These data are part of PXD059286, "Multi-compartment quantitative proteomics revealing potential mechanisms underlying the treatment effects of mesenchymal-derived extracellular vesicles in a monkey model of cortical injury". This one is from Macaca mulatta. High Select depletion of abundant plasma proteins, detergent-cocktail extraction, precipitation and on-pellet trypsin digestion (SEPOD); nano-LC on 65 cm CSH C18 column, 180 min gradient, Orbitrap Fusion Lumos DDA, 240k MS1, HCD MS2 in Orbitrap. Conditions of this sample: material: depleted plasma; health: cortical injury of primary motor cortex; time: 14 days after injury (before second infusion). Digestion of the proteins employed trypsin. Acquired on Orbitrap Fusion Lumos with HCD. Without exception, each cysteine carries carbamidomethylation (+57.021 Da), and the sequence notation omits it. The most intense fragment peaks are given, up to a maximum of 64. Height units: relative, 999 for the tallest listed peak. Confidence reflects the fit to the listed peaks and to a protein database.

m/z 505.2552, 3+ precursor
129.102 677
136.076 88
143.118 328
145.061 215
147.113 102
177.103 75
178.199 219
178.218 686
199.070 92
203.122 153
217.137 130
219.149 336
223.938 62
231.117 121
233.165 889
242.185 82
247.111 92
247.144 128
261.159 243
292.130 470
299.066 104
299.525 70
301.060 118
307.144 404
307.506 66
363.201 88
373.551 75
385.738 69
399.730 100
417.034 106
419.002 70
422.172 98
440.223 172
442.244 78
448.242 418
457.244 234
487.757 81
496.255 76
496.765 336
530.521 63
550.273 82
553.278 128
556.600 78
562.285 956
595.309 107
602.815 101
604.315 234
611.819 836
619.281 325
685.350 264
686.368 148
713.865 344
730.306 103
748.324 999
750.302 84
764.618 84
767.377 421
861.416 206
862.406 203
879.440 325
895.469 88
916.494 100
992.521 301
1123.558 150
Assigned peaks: 147.113: y1 +K, 307.144: y2 +C, 422.172: y3 +D, 550.273: y4 +K, 879.440: y7 +SNK, 440.223: y7^2, 992.521: y8 +L, 496.765: y8^2, 1123.558: y9 +M, 562.285: y9^2, 611.819: y10^2 +V, 685.350: y11^2 +F, 713.865: y12^2 +G, 145.061: b2 +SG, 292.130: b3 +F, 604.315: b11^2, 129.102: y1-H2O, 861.416: y7-H2O, 862.406: y7-NH3, 487.757: y8-H2O^2, 553.278: y9-H2O^2, 602.815: y10-H2O^2, 595.309: b11-H2O^2, 203.122: int(VM-CO), 219.149: int(FV-CO), 231.117: int(VM), 247.144: int(FV)
Rank 1: SGFVMLSNKKDCK
How sure: 99%
Close rivals: none
PTMs: only the fixed ones
Formula: C64H108N18O20S2
Calculated monoisotopic mass: 1512.7429 Da
Mass error: +0.6 ppm
Intensity explained: 51%
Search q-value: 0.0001
Observed mass: 1512.744 Da